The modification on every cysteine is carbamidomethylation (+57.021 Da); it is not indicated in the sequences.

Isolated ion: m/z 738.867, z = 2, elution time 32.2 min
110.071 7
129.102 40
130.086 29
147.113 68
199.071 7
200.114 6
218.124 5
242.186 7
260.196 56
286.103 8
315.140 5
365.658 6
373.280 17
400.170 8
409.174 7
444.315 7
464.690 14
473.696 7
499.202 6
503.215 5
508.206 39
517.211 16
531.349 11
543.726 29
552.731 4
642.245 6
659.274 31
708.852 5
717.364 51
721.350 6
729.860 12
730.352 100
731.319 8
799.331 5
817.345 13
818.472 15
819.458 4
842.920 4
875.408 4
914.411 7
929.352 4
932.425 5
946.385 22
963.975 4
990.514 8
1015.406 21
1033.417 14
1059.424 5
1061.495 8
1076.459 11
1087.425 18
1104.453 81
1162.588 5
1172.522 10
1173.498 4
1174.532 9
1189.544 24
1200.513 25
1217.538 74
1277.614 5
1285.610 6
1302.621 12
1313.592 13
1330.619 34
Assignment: [Carbamyl]-RDTAGDASESALLK (likely, 75%)
Neutral mass: 1475.719 Da
Explained peaks:
129.102  y1-H2O
130.086  y1-NH3
147.113  y1
200.114  b1
242.186  y2-H2O
260.196  y2
315.140  b2
365.658  b7^2
373.280  y3
400.170  b8-H2O^2
409.174  b8^2
444.315  y4
464.690  b9-H2O^2
473.696  b9^2
508.206  b10-H2O^2
517.211  b10^2
531.349  y5
543.726  b11-H2O^2
552.731  b11^2
642.245  b6-NH3
659.274  b6
729.860  precursor-H2O^2
730.352  precursor-NH3^2
799.331  b8-H2O
817.345  b8
929.352  b9-NH3
946.385  b9
990.514  y10
1015.406  b10-H2O
1033.417  b10
1076.459  a11
1087.425  b11-NH3
1104.453  b11
1162.588  y12
1189.544  a12
1200.513  b12-NH3
1217.538  b12
1277.614  y13
1302.621  a13
1313.592  b13-NH3
1330.619  b13

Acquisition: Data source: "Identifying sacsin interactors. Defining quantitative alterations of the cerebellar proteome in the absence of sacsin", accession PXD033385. The study covers Homo sapiens and Mus musculus. Sample conditions: strain: C57BL/6; material: cerebellum; genotype: wild type; extract: whole tissue lysate (8 M urea); method: Orbitrap Exploris 480. For digestion, trypsin was used. Fragmentation was carried out by HCD.